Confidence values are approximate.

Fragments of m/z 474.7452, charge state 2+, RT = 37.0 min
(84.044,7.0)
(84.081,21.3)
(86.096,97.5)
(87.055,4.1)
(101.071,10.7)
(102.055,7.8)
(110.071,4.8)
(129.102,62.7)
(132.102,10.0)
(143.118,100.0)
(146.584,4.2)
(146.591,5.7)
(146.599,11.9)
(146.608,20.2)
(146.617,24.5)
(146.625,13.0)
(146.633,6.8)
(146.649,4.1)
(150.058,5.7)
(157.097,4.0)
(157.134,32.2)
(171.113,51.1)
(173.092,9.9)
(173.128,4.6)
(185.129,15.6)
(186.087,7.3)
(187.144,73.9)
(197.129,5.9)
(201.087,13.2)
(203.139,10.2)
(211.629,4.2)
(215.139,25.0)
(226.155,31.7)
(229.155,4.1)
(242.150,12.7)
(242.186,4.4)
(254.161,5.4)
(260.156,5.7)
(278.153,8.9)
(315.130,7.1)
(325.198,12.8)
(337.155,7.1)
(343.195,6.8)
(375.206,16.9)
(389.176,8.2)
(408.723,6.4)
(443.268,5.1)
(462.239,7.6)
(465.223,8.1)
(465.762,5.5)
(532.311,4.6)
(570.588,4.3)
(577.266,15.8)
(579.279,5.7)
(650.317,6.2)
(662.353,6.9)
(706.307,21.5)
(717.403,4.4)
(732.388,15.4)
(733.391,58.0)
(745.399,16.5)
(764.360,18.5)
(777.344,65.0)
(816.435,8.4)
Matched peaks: 84.044 imm E-H2O, 84.081 imm K-NH3, 86.096 imm L/I, 87.055 imm N, 102.055 imm E, 157.134 a2, 185.129 b2, 337.155 y3, 579.279 y5, 650.317 y6, 764.360 y7
Top candidate: ALNAEIKSC (98%)
Mods: none; Calculated mass: 947.4746 Da; Error: +1.3 ppm; Explained intensity: 20%; Cleavages seen: 4 of 8; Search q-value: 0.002; Source protein: Zinc finger protein 281 (ZNF281, Q9Y2X9); Residues: 588-596; Taxon: Homo sapiens; Precursor neutral mass: 947.476 Da; Residues whose order the peaks leave open: A1-L2, E5-I6, K7-C9
Another precursor seems to contribute: GLAEDSPKM (2+, m/z 474.23): 150.058 y1, 171.113 b2, 242.150 b3, 278.153 y2, 375.206 y3, 462.239 y4, 577.266 y5, 706.307 y6, 777.344 y7

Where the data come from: Organism(s): Homo sapiens. Which protease was used? None; the peptides were measured undigested. Instrument used: Orbitrap Fusion. Fragmentation used: HCD.